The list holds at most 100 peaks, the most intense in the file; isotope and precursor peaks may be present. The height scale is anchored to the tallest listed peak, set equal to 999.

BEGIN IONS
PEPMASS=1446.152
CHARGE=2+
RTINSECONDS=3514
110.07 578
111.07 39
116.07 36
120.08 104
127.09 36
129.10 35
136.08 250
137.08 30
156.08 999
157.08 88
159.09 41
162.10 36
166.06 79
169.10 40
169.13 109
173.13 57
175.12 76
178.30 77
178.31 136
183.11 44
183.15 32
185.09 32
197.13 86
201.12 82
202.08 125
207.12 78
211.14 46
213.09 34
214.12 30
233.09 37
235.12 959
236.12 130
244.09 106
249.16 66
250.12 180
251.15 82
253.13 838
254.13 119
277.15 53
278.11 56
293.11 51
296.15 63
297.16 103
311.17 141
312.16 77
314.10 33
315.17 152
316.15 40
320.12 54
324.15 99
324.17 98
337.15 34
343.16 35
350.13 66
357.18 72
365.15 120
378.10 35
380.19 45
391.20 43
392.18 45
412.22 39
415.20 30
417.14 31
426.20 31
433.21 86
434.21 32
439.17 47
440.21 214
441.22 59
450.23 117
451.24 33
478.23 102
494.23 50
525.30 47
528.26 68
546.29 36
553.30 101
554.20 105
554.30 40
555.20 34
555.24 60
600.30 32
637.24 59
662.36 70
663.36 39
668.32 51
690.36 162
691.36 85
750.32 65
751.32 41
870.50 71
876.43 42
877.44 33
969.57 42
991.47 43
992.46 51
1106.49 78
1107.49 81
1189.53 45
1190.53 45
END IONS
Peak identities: no assignments
Candidate peptides: unassigned
Neutral mass: 2890.289 Da

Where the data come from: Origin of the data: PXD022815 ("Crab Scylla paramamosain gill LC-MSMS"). The sample was taken from Scylla paramamosain. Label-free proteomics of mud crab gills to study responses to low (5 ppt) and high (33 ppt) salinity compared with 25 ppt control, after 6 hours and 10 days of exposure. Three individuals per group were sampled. Digestion enzyme: trypsin. How were the spectra acquired? On Orbitrap Fusion Lumos, using HCD.